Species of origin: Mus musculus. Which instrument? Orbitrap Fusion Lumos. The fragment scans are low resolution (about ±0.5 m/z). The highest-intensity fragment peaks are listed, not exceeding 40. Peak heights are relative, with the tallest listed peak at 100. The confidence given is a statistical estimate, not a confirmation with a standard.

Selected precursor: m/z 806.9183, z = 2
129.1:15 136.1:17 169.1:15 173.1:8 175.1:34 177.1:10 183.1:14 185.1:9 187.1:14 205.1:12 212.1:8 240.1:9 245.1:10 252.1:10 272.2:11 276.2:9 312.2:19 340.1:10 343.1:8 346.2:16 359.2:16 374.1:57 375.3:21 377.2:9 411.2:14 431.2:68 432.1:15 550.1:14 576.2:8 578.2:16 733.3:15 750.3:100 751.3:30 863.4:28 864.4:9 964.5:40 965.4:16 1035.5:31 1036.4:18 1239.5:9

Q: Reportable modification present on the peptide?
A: Yes, the following: ammonia loss on the N-terminus.

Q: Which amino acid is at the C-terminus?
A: Arginine [R].

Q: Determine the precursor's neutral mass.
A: 1611.822 Da, where the mass equals 2 times (m/z − 1.00728).

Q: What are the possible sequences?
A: [Ammonia-loss]-QYVGFATLPNQVHR
How sure: almost certain

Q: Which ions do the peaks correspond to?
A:
mz,ion
175.1,y1
312.2,y2
411.2,y3
964.5,y8
1035.5,y9
1239.5,y11
374.1,b3
431.2,b4
578.2,b5
346.2,a3
733.3,b7-17 or y6-17
750.3,y6 or b7
863.4,y7 or b8
136.1,imm. Y
375.3,b3 iso1
432.1,b4 iso1
965.4,y8 iso1
1036.4,y9 iso1

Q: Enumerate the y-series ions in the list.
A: y1, y2, y3, y8, y9 and y11.

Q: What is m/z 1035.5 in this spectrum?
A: The identity of the m/z 1035.5 peak is y9: the last 9 residues (ATLPNQVHR), charge 1+.

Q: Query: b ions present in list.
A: b3, b4 and b5.